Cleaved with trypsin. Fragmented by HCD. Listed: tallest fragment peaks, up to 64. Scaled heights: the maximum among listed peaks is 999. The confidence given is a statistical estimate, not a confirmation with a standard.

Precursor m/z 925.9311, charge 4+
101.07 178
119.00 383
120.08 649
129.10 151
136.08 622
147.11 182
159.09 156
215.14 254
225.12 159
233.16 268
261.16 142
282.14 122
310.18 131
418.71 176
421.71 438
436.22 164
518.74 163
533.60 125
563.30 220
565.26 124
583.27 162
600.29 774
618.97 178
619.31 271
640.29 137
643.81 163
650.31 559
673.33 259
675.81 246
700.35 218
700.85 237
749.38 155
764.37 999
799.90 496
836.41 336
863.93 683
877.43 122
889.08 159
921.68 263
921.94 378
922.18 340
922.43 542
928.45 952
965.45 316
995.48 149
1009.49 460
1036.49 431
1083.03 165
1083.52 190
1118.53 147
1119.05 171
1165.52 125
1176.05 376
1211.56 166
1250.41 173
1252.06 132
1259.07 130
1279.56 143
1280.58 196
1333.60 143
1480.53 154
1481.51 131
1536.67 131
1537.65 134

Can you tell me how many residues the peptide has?
Residue count: 31.

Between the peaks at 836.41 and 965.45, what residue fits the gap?
Subtraction gives 129.04, which matches the residue mass of glutamate (E) (129.04).

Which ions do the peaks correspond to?
147.11,y1 +K
563.30,y4 +MRE
749.38,y5 +W
836.41,y6 +S
418.71,y6^2
965.45,y7 +E
1036.49,y8 +A
518.74,y8^2
1165.52,y9 +E
583.27,y9^2
1279.56,y10 +N
640.29,y10^2
675.81,y11^2 +A
1536.67,y13 +AD
421.71,b7^2
600.29,b10^2 +LED
643.81,b11^2 +S
700.35,b12^2 +L
764.37,b13^2 +Q
799.90,b14^2 +A
533.60,b14^3
863.93,b15^2 +Q
618.97,b16^3 +Q
1009.49,b17^2 +Y
673.33,b17^3
1083.03,b18^2 +F
1118.53,b19^2 +A
1176.05,b20^2 +D
1211.56,b21^2 +A
889.08,b23^3 +NE
129.10,y1-H2O
921.68,prec-NH3^4
101.07,immonium Q
120.08,immonium F
136.08,immonium Y
159.09,immonium W
619.31,b16^3 M+1
700.85,b12^2 M+1

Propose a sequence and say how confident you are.
  ASQRRQDLEDSLQAQQYFADANEAESWMREK, 0.99